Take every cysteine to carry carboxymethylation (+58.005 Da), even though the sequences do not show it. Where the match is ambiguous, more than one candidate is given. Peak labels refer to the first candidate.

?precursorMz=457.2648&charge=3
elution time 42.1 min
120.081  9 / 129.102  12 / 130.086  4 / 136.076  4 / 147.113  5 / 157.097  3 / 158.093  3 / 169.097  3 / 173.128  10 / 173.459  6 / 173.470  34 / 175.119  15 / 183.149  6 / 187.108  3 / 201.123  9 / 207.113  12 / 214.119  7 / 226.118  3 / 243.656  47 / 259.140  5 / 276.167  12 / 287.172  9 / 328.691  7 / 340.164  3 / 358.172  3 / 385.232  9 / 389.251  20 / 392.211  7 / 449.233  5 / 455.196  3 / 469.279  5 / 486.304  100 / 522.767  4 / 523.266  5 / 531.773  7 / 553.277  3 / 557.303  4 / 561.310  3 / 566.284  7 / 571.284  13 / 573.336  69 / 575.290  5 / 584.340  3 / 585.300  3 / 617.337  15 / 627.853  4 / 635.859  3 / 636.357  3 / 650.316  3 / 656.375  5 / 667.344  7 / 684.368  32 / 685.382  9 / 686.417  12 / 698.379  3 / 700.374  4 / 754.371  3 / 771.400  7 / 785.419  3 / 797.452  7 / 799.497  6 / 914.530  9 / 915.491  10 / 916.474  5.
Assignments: 175.119 -> y1 +R, 276.167 -> y2 +T, 389.251 -> y3 +I, 486.304 -> y4 +P, 243.656 -> y4²⁺, 573.336 -> y5 +S, 287.172 -> y5²⁺, 686.417 -> y6 +L, 799.497 -> y7 +L, 914.530 -> y8 +D, 635.859 -> y11²⁺ +NNK, 214.119 -> b2 +VN, 571.284 -> b5 +NKD, 684.368 -> b6 +L, 797.452 -> b7 +L, 158.093 -> y1-NH3, 259.140 -> y2-NH3, 469.279 -> y4-NH3, 553.277 -> b5-H2O, 667.344 -> b6-NH3, 656.375 -> a6, 173.128 -> internal LS-CO, 201.123 -> internal LS, 358.172 -> internal NKD, 636.357 -> y11²⁺+i
Candidate: VNNKDLLSPITR (99%)
PTMs: none | Chemical formula: C59H104N18O19 | Calculated monoisotopic mass: 1368.7725 Da | Precursor error: +0.0 ppm | Bonds covered: 10 of 11 | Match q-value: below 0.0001 | Observed mass: 1368.773 Da

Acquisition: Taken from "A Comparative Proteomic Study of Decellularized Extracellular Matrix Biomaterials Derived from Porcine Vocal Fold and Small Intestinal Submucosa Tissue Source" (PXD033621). The material is from Sus scrofa. The sample: material: vocal fold; treatment: native (not decellularized). Proteolysis was carried out with trypsin. Recorded on Orbitrap Fusion.